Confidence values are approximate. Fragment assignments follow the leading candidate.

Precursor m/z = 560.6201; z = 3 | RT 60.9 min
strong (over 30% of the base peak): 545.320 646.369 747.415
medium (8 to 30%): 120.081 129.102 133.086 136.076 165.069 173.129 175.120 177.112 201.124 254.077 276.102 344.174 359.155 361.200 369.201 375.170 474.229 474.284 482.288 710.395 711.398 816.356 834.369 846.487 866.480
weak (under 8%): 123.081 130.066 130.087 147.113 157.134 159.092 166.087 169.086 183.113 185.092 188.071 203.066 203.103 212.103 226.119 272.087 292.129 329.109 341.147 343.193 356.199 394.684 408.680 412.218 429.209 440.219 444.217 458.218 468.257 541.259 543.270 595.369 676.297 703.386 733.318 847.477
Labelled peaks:
159.092	W immonium
173.129	int(TV-CO)
175.120	y1
183.113	int(TV-H2O)
185.092	int(TT-H2O)
201.124	int(TV)
203.066	int(SN[+0.9840])
203.103	int(TT)
212.103	b2-CH4SO
276.102	b2
344.174	y2-NH3
359.155	int(VSN[+0.9840]G)
361.200	y2
375.170	b3
474.284	y3
545.320	y4
646.369	y5
676.297	b6
733.318	b7
747.415	y6
816.356	b8-H2O
834.369	b8
846.487	y7
Proposed peptide: M[+15.9949]QVVSN[+0.9840]GTVTTALWR
Est. probability: 0.95
Monoisotopic mass: 1678.8349 Da | Precursor mass error: +2.1 ppm | Cleavages seen: 11 of 14 | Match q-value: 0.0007 | Measured neutral mass: 1678.838 Da

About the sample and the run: Species: Cricetulus griseus. Sample details: strain: CHO cells; material: cells; extract: cell surface capture N-glycopeptides (biotin hydrazide, streptavidin, PNGaseF release). The peptides come from proteins digested with trypsin. Acquisition was done on Q Exactive HF-X.